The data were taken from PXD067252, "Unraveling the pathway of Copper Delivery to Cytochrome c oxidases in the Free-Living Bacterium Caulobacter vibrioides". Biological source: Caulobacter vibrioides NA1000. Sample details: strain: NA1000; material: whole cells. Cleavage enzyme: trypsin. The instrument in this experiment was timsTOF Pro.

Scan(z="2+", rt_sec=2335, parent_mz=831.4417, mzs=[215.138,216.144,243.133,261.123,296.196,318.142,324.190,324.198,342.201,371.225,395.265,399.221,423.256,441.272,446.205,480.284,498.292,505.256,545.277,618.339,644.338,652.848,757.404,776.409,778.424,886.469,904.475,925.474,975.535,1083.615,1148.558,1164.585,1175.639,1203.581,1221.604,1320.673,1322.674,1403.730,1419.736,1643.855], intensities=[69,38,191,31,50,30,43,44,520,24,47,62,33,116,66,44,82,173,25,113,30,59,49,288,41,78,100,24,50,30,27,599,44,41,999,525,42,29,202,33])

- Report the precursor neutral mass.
  By the relation M = (m/z − 1.00728) × 2, M is 1660.869 Da.

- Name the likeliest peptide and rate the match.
  * ELVVGPYQGTLGC[Carbamidomethyl]LR, 99%

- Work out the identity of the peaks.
  a2 (215.138), b2 (243.133), internal-PY (261.123), b3-18 (324.190), b3 (342.201), b4-18 (423.256), b4 (441.272), internal-GPYQ (446.205), b5-18 (480.284), b5 (498.292), y4 (505.256), y5 (618.339), y7 (776.409), b8 (886.469), y8 (904.475), b9-18 (925.474), y10 (1164.585), y11 (1221.604), y12 (1320.673), y13 (1419.736)

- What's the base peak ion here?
  m/z 1221.604 represents y11, namely the last 11 residues (GPYQGTLGCLR), charge 1+.

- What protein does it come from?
  GAF domain-containing protein (CCNA_02362, A0A0H3CA94), residues 68 to 82.